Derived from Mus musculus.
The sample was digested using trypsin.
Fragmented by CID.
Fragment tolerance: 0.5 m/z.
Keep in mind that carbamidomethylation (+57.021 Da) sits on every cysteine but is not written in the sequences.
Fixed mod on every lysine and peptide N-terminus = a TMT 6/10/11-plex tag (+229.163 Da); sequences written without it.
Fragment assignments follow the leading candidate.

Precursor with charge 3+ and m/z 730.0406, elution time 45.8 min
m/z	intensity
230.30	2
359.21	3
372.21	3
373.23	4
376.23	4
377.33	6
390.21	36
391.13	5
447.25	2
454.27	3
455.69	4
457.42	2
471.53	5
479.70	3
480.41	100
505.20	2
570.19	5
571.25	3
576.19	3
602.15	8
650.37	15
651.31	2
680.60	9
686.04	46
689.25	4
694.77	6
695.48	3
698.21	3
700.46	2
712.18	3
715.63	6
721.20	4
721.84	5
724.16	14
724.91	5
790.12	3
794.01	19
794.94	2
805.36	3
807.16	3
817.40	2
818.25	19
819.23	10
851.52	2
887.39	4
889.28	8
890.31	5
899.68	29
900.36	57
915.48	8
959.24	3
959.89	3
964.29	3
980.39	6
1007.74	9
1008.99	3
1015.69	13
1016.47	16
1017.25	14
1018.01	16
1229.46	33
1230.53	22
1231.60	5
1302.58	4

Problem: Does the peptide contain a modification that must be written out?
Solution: Nope.

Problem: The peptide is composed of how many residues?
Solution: Length: 15 residues.

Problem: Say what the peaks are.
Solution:
ion	m/z
b1	359.21
y3	390.21
y3 13C	391.13
y6++	480.41
y4	505.20
b3	576.19
y5	602.15
y9++	650.37
y10++	686.04
b4	689.25
parent-H2O+++	724.16
b10++	794.01
b5	818.25
b5 13C	819.23
b6	889.28
b6 13C	890.31
b12++	900.36
y14++	915.48
b14++	1007.74
b9	1229.46
b9 13C	1230.53

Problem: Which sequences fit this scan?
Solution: EGCLEAPQDKPDQSR
Confidence in the match: 99%
Runners-up: none close

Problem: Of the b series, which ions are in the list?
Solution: b1, b3, b4, b5, b6, b9, b10, b12 and b14.

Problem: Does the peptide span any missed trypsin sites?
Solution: Count: 0.